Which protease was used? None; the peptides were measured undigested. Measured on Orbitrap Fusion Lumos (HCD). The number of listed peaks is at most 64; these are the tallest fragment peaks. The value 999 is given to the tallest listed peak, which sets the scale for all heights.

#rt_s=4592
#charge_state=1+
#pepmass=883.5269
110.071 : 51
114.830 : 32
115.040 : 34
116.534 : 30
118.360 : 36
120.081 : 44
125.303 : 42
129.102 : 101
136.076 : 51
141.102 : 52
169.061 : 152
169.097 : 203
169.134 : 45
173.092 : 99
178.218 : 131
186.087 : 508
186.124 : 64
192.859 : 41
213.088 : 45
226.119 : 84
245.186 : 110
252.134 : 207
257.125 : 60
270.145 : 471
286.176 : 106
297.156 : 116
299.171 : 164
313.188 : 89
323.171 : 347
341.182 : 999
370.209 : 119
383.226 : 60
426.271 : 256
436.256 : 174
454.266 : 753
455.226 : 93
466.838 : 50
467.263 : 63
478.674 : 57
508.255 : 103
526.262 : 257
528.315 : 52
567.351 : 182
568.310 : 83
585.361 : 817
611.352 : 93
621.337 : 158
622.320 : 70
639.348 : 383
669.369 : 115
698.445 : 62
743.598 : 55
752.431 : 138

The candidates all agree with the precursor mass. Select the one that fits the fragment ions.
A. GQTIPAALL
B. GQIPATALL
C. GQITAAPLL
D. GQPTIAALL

B, namely GQIPATALL. Compare the matched b and y ions: 6 for A, 9 for B, 7 for C and 6 for D.

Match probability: 0.99
Annotation:
341.182 → int. PATA
585.361 → y6+
454.266 → int. PATAL
186.087 → b2+
270.145 → int. PAT
639.348 → b7+
252.134 → int. PAT-H2O
567.351 → y6-H2O+
299.171 → b3+
621.337 → b7-H2O+
752.431 → b8+
245.186 → y2+
286.176 → int. TAL
611.352 → a7+
568.310 → b6+
622.320 → b7-NH3+
467.263 → b5+
698.445 → y7+